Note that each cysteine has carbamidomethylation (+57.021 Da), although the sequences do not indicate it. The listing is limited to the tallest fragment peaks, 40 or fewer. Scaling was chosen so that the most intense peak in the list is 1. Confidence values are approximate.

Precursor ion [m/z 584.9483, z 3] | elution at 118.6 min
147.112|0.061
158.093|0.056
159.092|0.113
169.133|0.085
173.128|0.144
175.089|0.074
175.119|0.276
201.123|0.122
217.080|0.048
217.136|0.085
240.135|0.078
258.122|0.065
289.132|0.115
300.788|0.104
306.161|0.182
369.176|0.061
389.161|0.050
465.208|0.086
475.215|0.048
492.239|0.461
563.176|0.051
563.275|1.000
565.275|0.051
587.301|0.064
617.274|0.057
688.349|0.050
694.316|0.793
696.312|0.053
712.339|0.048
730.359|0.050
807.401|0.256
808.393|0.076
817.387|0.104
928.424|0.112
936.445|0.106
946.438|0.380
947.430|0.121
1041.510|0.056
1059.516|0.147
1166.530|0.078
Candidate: LSEKETEELMAWMR
Match probability: 0.99
Modified residues: none; Precursor error: +0.5 ppm; Explained intensity: 83%; Bonds covered: 11 of 13; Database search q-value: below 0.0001; Protein: Heat shock protein 75 kDa, mitochondrial (Trap1, Q5XHZ0)
Peak assignments: y1-NH3 158.093, imm W 159.092, a2 173.128, y1 175.119, b2 201.123, int SE 217.080, int AW 258.122, y2-NH3 289.132, y2 306.161, int MAW 389.161, b8-NH3++ 465.208, y3-NH3 475.215, y3 492.239, y4 563.275, b5 587.301, b6 688.349, y5 694.316, y11++ 712.339, y6 807.401, b7 817.387, b8-H2O 928.424, y7 936.445, b8 946.438, b9-H2O 1041.510, b9 1059.516, y9 1166.530

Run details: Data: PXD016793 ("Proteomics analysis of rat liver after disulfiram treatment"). Sampled organism(s): Rattus norvegicus. Sample conditions: strain: Sprague-Dawley; material: liver; treatment: disulfiram; dose: 100 mg/kg body weight; medium: standard diet; time: 12 weeks. Enzyme: trypsin. Fragmentation: HCD; instrument: Q Exactive.